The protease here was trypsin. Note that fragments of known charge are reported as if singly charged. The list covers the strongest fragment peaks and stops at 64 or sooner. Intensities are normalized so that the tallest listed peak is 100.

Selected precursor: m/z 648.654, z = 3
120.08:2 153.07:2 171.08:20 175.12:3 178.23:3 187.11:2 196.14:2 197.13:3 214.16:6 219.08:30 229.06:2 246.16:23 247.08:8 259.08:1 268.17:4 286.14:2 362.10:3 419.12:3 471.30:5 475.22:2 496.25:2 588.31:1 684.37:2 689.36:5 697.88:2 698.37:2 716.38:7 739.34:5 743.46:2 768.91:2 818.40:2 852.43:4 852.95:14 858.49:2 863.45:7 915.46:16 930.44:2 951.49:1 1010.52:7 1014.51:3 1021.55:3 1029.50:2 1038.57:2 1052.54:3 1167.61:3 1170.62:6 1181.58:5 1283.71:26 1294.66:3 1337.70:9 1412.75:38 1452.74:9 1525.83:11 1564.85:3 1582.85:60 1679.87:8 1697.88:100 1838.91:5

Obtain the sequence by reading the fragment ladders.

Precursor neutral mass is 1942.940 Da (m/z 648.654, charge state 3+).

From a start of water plus a proton (19.018), the y ions read from the C-terminal end:
y1 175.12: +156.10 = R
y2 246.16: +71.04 = A
y4 475.22: +229.06 = a mass that would fit D + N
y5 588.31: +113.09 = L/I
y6 689.36: +101.05 = T
y7 818.40: +129.04 = E
y8 915.46: +97.06 = P
y9 1014.51: +99.05 = V
y10 1170.62: +156.11 = R
y11 1283.71: +113.09 = L/I
y12 1412.75: +129.04 = E
y13 1525.83: +113.08 = L/I
y14 1582.85: +57.02 = G
y15 1697.88: +115.03 = D
Remainder from the last y ion to MH+: 246.07 = a mass that would fit D + M

Here is the b series, read from the N-terminus and starting from a proton (1.007):
b2 247.08: +246.07 = a mass that would fit D + M
b3 362.10: +115.02 = D
b4 419.12: +57.02 = G
b 930.44: +511.32 = a gap (residues unknown)
b 1029.50: +99.06 = V

Reading, N- to C-terminus: (246.07 Da)DGLELRVPETL(229.06 Da)AR (unresolved stretches are given as masses). Read L as L or I.

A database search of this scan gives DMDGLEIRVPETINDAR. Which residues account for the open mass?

246.07 = DM (calculated 246.067)
229.06 = ND (calculated 229.070)
Peptide mass: 1942.942 Da (calculated).

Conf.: very strong
Fragment assignments: 1697.88 (y15), 1582.85 (y14), 1412.75 (y12), 219.08 (a2), 1283.71 (y11), 246.16 (y2), 915.46 (y8), 1525.83 (y13), 1679.87 (y15-H2O), 247.08 (b2), 1170.62 (y10), 689.36 (y6), 1564.85 (y14-H2O), 1014.51 (y9), 362.10 (b3), 419.12 (b4), 197.13 (VP internal), 175.12 (y1), 286.14 (DGL internal), 818.40 (y7), 698.37 (y12-NH3++), 1029.50 (b9), 229.06 (b2-H2O), 930.44 (b8), 475.22 (y4), 588.31 (y5)